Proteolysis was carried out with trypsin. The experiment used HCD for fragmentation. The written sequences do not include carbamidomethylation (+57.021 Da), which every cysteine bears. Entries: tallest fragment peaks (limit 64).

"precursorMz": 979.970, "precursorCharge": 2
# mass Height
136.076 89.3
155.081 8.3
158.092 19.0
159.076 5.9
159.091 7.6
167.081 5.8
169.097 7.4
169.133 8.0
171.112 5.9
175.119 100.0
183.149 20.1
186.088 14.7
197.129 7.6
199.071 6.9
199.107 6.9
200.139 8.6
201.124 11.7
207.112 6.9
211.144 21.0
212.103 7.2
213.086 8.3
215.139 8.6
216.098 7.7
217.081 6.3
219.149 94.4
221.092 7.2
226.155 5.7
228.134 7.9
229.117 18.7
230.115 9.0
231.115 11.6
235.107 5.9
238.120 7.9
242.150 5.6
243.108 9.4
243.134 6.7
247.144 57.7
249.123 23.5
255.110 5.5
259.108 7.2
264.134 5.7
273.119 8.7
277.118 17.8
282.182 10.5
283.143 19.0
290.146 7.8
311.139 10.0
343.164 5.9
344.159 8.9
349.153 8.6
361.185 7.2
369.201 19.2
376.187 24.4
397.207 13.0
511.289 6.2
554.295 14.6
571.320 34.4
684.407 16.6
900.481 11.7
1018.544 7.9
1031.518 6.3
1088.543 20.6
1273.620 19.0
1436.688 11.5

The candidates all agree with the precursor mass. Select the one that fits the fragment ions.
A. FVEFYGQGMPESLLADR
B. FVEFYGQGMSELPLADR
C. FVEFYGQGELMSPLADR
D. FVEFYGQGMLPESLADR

B, that is, FVEFYGQGMSELPLADR.

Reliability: very high
Identified fragments:
136.076,immonium Y
158.092,y1-NH3
175.119,y1
183.149,int LP-CO
186.088,int GQ
199.071,int SE-H2O
201.124,int VE-CO
211.144,int LP
215.139,int EL-CO
217.081,int SE
219.149,a2
221.092,int YG
229.117,int VE
243.108,int GQG
243.134,int EL
247.144,b2
249.123,int EF-CO
259.108,int EF-H2O
273.119,y2-NH3
277.118,int EF
282.182,int PLA
283.143,int FY-CO
290.146,y2
311.139,int FY
344.159,y3-NH3
349.153,int YGQ
361.185,y3
376.187,b3
397.207,int PLAD
554.295,y5-NH3
571.320,y5
684.407,y6
900.481,y8
1031.518,y9
1088.543,y10
1273.620,y12
1436.688,y13